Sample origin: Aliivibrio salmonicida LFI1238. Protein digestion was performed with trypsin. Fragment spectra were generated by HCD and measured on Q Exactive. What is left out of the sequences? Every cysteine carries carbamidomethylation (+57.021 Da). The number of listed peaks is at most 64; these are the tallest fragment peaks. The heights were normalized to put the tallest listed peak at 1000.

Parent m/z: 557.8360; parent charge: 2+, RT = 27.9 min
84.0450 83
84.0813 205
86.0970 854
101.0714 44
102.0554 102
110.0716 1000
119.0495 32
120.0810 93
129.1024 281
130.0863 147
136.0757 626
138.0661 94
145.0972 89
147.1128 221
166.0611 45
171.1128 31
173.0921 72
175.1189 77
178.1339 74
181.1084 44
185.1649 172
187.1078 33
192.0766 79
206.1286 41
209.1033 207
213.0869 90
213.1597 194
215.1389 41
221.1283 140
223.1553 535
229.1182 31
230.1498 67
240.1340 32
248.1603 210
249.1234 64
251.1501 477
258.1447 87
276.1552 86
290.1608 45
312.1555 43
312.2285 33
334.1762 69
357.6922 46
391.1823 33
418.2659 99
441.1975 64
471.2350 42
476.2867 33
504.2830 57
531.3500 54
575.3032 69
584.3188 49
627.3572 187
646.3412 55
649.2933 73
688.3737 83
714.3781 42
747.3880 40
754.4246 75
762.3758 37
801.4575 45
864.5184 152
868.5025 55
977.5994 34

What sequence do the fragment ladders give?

With a charge of 2+, the precursor at m/z 557.8360 amounts to 1113.657 Da as a neutral molecule.

y series, C-terminal end first, starting from the mass of water plus a proton (19.018):
y1 147.1128: +128.0950 = K
y2 248.1603: +101.0475 = T
y4 418.2659: +170.1056 = a gap that fits A + V, or G + L/I (order open)
y5 531.3500: +113.0841 = L/I
y 864.5184: +333.1684 = a gap that this step does not resolve
y 977.5994: +113.0810 = L/I
What remains between the final y ion and the whole peptide (MH+)? 137.07 = H

Stepping through the b ions from the N-terminus, beginning from a proton (1.007):
b2 251.1501: +250.1428 = a gap that fits H + L/I (order open)
b4 471.2350: +220.0849 = a gap that fits G + Y (order open)
b5 584.3188: +113.0838 = L/I
b7 754.4246: +170.1058 = a gap that fits A + V, or G + L/I (order open)
Subtract the last b ion from the whole peptide (MH+, less water): 342.23 = a gap that this step does not resolve

Joining the ladders at b 754.4246 and y 418.2659: 57.02 = G
Joining the ladders at b 754.4246 and y 248.1603: 113.09 = L/I

These steps get as far as HL[220.0849]LLGLTK, leaving the gaps open. L stands for leucine or isoleucine, which have the same mass.

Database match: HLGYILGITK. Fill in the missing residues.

GY accounts for the 220.0849 gap (calc. 220.085).
Calculated mass 1113.655 Da; observed 1113.657 Da.

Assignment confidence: 99%
Fragment matches: 147.1128 is y1; 248.1603 is y2; 418.2659 is y4; 531.3500 is y5; 864.5184 is y8; 977.5994 is y9; 251.1501 is b2; 471.2350 is b4; 584.3188 is b5; 754.4246 is b7; 129.1024 is y1-H2O; 130.0863 is y1-NH3; 230.1498 is y2-H2O; 290.1608 is b3-H2O; 223.1553 is a2; 171.1128 is int(LG); 215.1389 is int(IT); 334.1762 is int(LGY); 84.0813 is imm(K-NH3); 86.0970 is imm(L/I); 110.0716 is imm(H); 136.0757 is imm(Y)